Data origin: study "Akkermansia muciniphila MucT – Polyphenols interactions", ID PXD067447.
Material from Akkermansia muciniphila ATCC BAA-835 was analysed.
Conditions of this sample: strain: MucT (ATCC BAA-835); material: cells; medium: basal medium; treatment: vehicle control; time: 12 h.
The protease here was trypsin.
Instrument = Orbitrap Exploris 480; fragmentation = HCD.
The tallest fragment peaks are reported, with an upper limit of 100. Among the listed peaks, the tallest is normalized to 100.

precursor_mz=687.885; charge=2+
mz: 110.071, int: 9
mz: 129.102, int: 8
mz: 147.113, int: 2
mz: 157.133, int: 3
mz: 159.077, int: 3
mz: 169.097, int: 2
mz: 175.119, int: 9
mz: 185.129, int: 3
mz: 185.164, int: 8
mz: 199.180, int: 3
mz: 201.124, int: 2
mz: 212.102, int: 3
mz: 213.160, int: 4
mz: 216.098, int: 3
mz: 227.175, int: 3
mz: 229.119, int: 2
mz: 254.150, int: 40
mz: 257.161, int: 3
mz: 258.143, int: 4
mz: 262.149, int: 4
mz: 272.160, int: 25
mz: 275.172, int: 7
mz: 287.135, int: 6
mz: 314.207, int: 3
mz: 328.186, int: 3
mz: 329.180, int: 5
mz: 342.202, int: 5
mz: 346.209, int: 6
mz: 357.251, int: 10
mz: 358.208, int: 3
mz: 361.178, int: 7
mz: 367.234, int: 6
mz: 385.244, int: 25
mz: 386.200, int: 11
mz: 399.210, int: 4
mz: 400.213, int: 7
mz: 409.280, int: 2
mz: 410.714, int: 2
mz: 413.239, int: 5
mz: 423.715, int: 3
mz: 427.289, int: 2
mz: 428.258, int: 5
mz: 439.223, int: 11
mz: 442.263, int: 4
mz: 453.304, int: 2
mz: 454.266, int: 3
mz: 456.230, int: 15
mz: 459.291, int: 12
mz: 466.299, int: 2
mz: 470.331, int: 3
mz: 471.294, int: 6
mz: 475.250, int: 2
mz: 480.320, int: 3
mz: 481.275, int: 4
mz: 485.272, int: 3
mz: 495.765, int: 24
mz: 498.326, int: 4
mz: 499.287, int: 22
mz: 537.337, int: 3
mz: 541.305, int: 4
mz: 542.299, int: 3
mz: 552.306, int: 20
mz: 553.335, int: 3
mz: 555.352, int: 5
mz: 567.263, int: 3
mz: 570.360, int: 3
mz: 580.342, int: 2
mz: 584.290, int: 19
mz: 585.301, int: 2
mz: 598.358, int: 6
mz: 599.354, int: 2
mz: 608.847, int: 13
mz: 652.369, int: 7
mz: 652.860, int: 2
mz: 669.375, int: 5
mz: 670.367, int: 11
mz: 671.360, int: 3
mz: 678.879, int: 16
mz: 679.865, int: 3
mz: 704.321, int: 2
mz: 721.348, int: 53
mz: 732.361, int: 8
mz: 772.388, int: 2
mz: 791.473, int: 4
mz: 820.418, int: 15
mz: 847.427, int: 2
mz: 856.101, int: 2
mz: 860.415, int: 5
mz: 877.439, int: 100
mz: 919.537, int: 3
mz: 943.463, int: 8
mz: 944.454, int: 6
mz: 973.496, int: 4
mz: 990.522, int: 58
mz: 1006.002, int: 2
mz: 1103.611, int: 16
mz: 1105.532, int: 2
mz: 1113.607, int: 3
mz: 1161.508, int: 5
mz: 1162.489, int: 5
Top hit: ASLLLGVHQGHSR
Assignment confidence: firm, 99%
Molecular formula: C59H99N21O17 | Calculated monoisotopic mass: 1373.7528 Da | Matched intensity: 68% | Organism: Akkermansia muciniphila | Order not fixed by the main ion series: none
Assigned peaks:
175.119,y1
262.149,y2
399.210,y3
456.230,y4
584.290,y5
721.348,y6
361.178,y6(2+)
820.418,y7
410.714,y7(2+)
877.439,y8
439.223,y8(2+)
990.522,y9
495.765,y9(2+)
1103.611,y10
552.306,y10(2+)
608.847,y11(2+)
652.369,y12(2+)
159.077,b2
272.160,b3
385.244,b4
498.326,b5
555.352,b6
791.473,b8
919.537,b9
1113.607,b11
567.263,y5-NH3
704.321,y6-NH3
860.415,y8-NH3
973.496,y9-NH3
254.150,b3-H2O
367.234,b4-H2O
480.320,b5-H2O
537.337,b6-H2O
357.251,a4
470.331,a5
678.879,prec-H2O(2+)
199.180,int. LL-CO
201.124,int. SL
227.175,int. LL
314.207,int. SLL
427.289,int. SLLL
110.071,imm. H